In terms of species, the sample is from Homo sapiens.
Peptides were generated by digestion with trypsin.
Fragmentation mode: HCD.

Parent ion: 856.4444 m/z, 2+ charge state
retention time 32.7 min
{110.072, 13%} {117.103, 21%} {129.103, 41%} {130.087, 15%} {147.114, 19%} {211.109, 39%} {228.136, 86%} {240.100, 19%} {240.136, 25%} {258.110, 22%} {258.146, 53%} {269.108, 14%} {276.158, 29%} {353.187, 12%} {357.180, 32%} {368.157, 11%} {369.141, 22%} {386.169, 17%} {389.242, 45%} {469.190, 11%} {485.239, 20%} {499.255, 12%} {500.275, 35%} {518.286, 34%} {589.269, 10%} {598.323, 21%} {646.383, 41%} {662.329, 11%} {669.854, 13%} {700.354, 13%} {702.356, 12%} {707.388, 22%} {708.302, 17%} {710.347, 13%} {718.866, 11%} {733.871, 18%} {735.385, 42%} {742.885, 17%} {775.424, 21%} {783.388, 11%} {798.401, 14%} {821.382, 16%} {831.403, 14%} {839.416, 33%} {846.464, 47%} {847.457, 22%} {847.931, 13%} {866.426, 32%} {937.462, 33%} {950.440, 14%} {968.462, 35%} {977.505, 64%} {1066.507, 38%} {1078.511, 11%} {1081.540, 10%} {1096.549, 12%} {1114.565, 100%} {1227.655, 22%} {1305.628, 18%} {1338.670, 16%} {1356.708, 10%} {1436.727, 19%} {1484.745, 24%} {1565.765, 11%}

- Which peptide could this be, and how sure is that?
  VQEQLHMAEKELEK
Estimated probability: 99%

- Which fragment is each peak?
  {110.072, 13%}[imm. H] {117.103, 21%}[?] {129.103, 41%}[y(1)-H2O] {130.087, 15%}[y(1)-NH3] {147.114, 19%}[y(1)] {211.109, 39%}[b(2)-NH3] {228.136, 86%}[b(2)] {240.100, 19%}[int QE-H2O] {240.136, 25%}[?] {258.110, 22%}[int QE] {258.146, 53%}[y(2)-H2O] {269.108, 14%}[int HM] {276.158, 29%}[y(2)] {353.187, 12%}[?] {357.180, 32%}[b(3)] {368.157, 11%}[int QEQ-H2O] {369.141, 22%}[?] {386.169, 17%}[int QEQ] {389.242, 45%}[y(3)] {469.190, 11%}[int HMAE] {485.239, 20%}[b(4)] {499.255, 12%}[int QEQL] {500.275, 35%}[y(4)-H2O] {518.286, 34%}[y(4)] {589.269, 10%}[?] {598.323, 21%}[b(5)] {646.383, 41%}[y(5)] {662.329, 11%}[b(11)++] {669.854, 13%}[y(11)-NH3++] {700.354, 13%}[?] {702.356, 12%}[?] {707.388, 22%}[a(6)] {708.302, 17%}[?] {710.347, 13%}[b(12)-NH3++] {718.866, 11%}[b(12)++] {733.871, 18%}[y(12)-H2O++] {735.385, 42%}[b(6)] {742.885, 17%}[y(12)++] {775.424, 21%}[y(6)] {783.388, 11%}[b(13)++] {798.401, 14%}[y(13)-NH3++] {821.382, 16%}[?] {831.403, 14%}[?] {839.416, 33%}[?] {846.464, 47%}[y(7)] {847.457, 22%}[?] {847.931, 13%}[prec-NH3++] {866.426, 32%}[b(7)] {937.462, 33%}[b(8)] {950.440, 14%}[?] {968.462, 35%}[?] {977.505, 64%}[y(8)] {1066.507, 38%}[b(9)] {1078.511, 11%}[?] {1081.540, 10%}[?] {1096.549, 12%}[y(9)-H2O] {1114.565, 100%}[y(9)] {1227.655, 22%}[y(10)] {1305.628, 18%}[b(11)-H2O] {1338.670, 16%}[y(11)-NH3] {1356.708, 10%}[?] {1436.727, 19%}[b(12)] {1484.745, 24%}[y(12)] {1565.765, 11%}[b(13)]

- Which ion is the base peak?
  mz=1114.565; ion=y(9); description=the last 9 residues (HMAEKELEK), charge 1+

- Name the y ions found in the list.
  y1, y2, y3, y4, y5, y6, y7, y8, y9, y10 and y12.

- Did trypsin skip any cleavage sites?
  Number missed: 1, directly after K10.

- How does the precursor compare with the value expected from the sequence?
  Error +7.7 ppm vs. calculated m/z 856.4378.